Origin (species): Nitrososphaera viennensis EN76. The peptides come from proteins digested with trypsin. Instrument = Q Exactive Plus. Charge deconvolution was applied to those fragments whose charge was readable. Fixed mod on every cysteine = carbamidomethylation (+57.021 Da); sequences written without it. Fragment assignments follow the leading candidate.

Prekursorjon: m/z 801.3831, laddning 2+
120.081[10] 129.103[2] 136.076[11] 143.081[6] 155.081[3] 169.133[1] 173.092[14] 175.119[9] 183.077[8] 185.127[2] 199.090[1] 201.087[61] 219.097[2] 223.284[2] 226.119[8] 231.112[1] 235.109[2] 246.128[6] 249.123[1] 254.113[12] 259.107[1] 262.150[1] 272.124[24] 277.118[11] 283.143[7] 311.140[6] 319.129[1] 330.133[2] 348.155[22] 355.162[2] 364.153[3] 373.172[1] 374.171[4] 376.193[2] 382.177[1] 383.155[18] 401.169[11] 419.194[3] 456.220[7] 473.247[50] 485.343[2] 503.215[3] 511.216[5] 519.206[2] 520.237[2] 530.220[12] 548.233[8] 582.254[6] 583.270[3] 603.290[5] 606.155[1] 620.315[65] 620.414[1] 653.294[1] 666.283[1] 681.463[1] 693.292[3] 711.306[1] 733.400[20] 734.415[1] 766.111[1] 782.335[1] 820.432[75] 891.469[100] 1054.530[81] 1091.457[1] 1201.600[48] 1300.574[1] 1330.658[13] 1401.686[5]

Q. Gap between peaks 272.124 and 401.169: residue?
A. With a residue mass of 129.043, glutamate (E) matches the gap of 129.045.

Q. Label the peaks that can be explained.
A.
* 120.08 = imm. F
* 136.08 = imm. Y
* 143.08 = internal AA
* 173.09 = a2
* 175.12 = y1
* 183.08 = b2-H2O
* 201.09 = b2
* 235.11 = internal YA
* 249.12 = internal EF-CO
* 254.11 = b3-H2O
* 259.11 = internal EF-H2O
* 262.15 = y2
* 272.12 = b3
* 277.12 = internal EF
* 283.14 = internal FY-CO
* 311.14 = internal FY
* 348.16 = internal AEF
* 373.17 = a4
* 376.19 = y3
* 382.18 = internal FYA
* 383.16 = b4-H2O
* 401.17 = b4
* 419.19 = internal AAEF
* 456.22 = y4-NH3
* 473.25 = y4
* 511.22 = internal AEFY
* 520.24 = a5
* 530.22 = b5-H2O
* 548.23 = b5
* 603.29 = y5-NH3
* 620.32 = y5
* 693.29 = b6-H2O
* 711.31 = b6
* 733.40 = y6
* 782.34 = b7
* 820.43 = y7
* 891.47 = y8
* 1054.53 = y9
* 1201.60 = y10
* 1401.69 = y12

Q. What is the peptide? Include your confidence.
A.
- EAAEFYASIFPNSR (confidence 0.99)

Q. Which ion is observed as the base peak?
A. Peak at m/z 891.469, assigned y8: the last 8 residues (ASIFPNSR), charge 1+.

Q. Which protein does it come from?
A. 3-demethylubiquinone-9 3-methyltransferase (NVIE_028870, A0A060HVT4), residues 21 to 34.

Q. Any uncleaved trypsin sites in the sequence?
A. No, none.

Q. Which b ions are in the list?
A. b2, b3, b4, b5, b6 and b7.